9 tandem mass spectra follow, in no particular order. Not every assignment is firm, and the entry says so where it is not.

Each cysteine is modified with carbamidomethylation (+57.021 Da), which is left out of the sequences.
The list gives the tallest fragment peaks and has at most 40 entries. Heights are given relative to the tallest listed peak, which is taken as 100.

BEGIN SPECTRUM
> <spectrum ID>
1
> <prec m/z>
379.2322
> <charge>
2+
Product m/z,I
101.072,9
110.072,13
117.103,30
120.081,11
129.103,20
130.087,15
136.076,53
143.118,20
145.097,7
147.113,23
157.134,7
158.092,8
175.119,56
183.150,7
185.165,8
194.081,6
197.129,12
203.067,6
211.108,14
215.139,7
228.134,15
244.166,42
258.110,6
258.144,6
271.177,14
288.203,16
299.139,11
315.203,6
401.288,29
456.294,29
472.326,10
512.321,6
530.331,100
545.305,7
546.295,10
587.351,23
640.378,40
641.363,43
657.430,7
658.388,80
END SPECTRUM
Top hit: VADAIIR
Certainty: 90%
Also possible: GGIEILR [5%]
The fragments do not clearly separate these candidates.
Explained intensity: 42% | Protein match: Heat shock protein 100 (HSP100, P31543) | Stretches of unproven order: none
Peak labels, assuming the first: 143.12: a2; 158.09: y1-NH3; 175.12: y1; 258.11: ADA internal; 258.14: a3; 271.18: y2-NH3; 288.20: y2; 401.29: y3; 472.33: y4; 587.35: y5; 640.38: y6-H2O; 641.36: y6-NH3; 658.39: y6

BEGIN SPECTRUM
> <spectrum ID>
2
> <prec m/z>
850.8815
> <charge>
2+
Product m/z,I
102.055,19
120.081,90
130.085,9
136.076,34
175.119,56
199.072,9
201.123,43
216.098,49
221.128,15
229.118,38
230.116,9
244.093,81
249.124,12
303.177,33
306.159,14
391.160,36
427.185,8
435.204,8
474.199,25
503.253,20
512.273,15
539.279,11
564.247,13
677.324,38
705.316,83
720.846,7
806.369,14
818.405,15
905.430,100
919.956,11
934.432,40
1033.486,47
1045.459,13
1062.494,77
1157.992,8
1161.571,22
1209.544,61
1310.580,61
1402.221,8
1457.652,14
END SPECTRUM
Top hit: NEFTFQQELEEMR
Certainty: 99%
Also possible: none close
Explained intensity: 58% | Stretches of unproven order: N1-E2
Peak labels: 102.06: Imm-E; 120.08: Imm-F; 175.12: y1; 216.10: a2; 221.13: FT-CO internal; 244.09: b2; 249.12: FT internal; 306.16: y2; 391.16: b3; 435.20: y3; 474.20: b4-H2O; 564.25: y4; 677.32: y5; 806.37: y6; 934.43: y7; 1045.46: y8-NH3; 1062.49: y8; 1209.54: y9; 1310.58: y10; 1457.65: y11

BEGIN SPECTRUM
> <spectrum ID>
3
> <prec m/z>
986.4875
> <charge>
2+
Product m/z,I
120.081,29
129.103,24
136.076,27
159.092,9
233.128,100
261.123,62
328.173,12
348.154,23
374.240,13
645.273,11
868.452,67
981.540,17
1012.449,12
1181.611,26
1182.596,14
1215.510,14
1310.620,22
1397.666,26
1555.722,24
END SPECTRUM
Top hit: GVPYSASEEAIAEFFAGVK
Certainty: 60%
Also possible: none close
Peak labels: 120.08: Imm-F; 129.10: a2; 136.08: Imm-Y; 348.15: PYS internal; 374.24: y4; 868.45: y8; 981.54: y9; 1181.61: y11

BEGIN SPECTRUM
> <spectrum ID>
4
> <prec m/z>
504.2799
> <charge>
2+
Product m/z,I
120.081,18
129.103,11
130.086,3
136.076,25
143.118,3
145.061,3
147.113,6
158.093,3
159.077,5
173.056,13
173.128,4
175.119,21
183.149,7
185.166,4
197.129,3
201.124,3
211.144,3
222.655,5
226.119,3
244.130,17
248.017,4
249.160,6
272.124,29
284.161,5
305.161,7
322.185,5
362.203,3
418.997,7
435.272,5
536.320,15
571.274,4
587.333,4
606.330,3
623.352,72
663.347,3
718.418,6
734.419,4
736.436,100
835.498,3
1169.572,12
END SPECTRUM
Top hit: DGVLSTIFR
Certainty: 99%
Also possible: none close
Explained intensity: 71% | Protein match: Dynein heavy chain, putative (Tb11.02.0760, Q386I6) | Stretches of unproven order: D1-G2
Peak labels: 120.08: Imm-F; 145.06: a2; 158.09: y1-NH3; 173.06: b2; 173.13: LS-CO internal; 175.12: y1; 201.12: LS internal; 244.13: a3; 272.12: b3; 305.16: y2-NH3; 322.19: y2; 435.27: y3; 536.32: y4; 606.33: y5-NH3; 623.35: y5; 718.42: y6-H2O; 736.44: y6; 835.50: y7

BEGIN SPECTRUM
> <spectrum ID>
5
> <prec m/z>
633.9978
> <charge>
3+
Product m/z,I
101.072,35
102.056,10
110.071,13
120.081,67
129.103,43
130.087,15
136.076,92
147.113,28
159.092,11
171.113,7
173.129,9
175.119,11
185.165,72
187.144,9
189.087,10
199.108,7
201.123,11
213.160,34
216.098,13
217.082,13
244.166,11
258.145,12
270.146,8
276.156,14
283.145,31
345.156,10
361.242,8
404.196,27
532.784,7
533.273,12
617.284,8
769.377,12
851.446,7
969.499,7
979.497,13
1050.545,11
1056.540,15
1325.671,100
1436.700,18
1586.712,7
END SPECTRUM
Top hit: IVFSQPTASSLHVQEEK
Certainty: 90%
Also possible: none close
Explained intensity: 63% | Protein match: Uncharacterized protein (Tb11.01.2310, Q383M5) | Stretches of unproven order: I1-V2, F3-Q5, P6-A8, S10-E15
Peak labels: 101.07: Imm-Q; 102.06: Imm-E; 110.07: Imm-H; 120.08: Imm-F; 129.10: y1-H2O; 130.09: y1-NH3; 147.11: y1; 171.11: PT-CO internal; 173.13: SL-CO internal; 185.17: a2; 199.11: PT internal; 201.12: SL internal; 213.16: b2; 216.10: SQ internal; 258.15: y2-H2O; 270.15: PTA internal; 276.16: y2; 969.50: y8; 1056.54: y9; 1325.67: y12; 1436.70: y13-NH3

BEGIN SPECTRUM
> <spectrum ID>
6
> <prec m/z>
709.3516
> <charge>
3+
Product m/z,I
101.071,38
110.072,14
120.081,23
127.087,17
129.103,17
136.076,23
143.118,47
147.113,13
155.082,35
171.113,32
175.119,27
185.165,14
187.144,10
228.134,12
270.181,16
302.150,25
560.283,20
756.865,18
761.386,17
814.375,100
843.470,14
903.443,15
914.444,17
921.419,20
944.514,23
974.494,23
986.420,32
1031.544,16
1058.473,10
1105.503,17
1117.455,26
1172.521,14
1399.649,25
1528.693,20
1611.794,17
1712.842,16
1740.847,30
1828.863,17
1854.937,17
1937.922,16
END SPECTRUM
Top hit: GLQDTVLNINHCGANVGSTR
Certainty: 99%
Also possible: none close
Explained intensity: 36% | Protein match: Ribose-phosphate pyrophosphokinase, putative (Tb05.27M3.210, Q57Z76) | Stretches of unproven order: G1-L2, N8-I9, G13-T19
Peak labels: 101.07: Imm-Q; 110.07: Imm-H; 143.12: a2; 171.11: b2; 175.12: y1; 756.87: y14++; 761.39: y8; 914.44: y17++; 921.42: y9; 1058.47: y10; 1172.52: y11; 1399.65: y13; 1611.79: y15; 1712.84: y16; 1937.92: y18-H2O

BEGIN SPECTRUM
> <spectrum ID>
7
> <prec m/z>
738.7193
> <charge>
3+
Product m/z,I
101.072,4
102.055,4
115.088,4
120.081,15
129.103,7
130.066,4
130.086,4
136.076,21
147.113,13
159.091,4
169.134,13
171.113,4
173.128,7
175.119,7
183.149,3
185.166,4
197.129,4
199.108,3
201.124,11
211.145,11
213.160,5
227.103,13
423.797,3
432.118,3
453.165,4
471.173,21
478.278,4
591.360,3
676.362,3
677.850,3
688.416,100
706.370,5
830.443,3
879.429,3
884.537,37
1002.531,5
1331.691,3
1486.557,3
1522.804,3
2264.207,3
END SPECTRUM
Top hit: TVTALCTIPEEDPVPLFVGR
Certainty: 90%
Also possible: none close
Explained intensity: 70% | Protein match: Uncharacterized protein (Tb09.160.0720, Q38FW7) | Stretches of unproven order: T1-V2, T3-I8, P9-D12, P13-V14, F17-G19
Peak labels: 102.06: Imm-E; 120.08: Imm-F; 169.13: PV-CO internal; 173.13: a2; 175.12: y1; 183.15: IP-CO internal; 197.13: PV internal; 199.11: PE-CO internal; 201.12: b2; 211.15: IP internal; 227.10: PE internal; 471.17: PEED internal; 478.28: y4; 591.36: y5; 677.85: y12++; 688.42: y6; 884.54: y8

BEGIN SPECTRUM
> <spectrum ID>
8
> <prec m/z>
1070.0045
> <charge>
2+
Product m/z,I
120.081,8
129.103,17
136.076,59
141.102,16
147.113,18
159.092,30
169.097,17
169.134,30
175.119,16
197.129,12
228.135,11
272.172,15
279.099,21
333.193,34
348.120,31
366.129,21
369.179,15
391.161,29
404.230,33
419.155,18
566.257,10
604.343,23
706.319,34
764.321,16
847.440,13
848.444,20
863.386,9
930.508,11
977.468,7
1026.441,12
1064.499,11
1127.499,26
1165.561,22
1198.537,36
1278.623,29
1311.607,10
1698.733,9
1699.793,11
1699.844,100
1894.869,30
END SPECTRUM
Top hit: LMPVGDNTLATYVSCMNPR
Certainty: 99%
Also possible: none close
Explained intensity: 28% | Protein match: START domain-containing protein (Tb10.70.4930, Q38BX2) | Stretches of unproven order: L1-M2, P3-V4, G5-T8, S14-N17
Peak labels: 136.08: Imm-Y; 175.12: y1; 272.17: y2; 369.18: PVGD internal; 764.32: y6; 863.39: y7; 1026.44: y8; 1127.50: y9; 1198.54: y10; 1311.61: y11; 1698.73: y15; 1894.87: y17

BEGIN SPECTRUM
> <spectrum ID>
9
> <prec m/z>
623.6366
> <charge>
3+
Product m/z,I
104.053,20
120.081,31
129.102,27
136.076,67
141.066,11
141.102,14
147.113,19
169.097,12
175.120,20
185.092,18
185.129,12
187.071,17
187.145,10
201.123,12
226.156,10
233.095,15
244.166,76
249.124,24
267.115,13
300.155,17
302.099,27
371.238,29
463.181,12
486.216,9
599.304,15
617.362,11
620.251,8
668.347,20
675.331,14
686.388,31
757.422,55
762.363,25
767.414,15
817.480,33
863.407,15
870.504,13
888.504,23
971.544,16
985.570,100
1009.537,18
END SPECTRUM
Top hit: ADDLALIMYTSGTTGDPK
Certainty: 99%
Also possible: none close
Explained intensity: 38% | Stretches of unproven order: A1-D2, L4-A5, I7-Y9, G12-D16
Peak labels: 104.05: Imm-M; 129.10: y1-H2O; 136.08: Imm-Y; 147.11: y1; 187.07: b2; 226.16: y2-H2O; 244.17: y2; 300.16: DLA internal; 302.10: b3; 486.22: b5; 599.30: b6; 675.33: y7; 762.36: y8; 863.41: y9

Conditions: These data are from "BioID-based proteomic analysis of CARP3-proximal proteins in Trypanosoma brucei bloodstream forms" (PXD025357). Species sampled: Trypanosoma brucei. Proteolysis was carried out with trypsin. The instrument used was Q Exactive. Peaks come from MaxQuant's processed lists, in which most multiply charged fragments are given as 1+.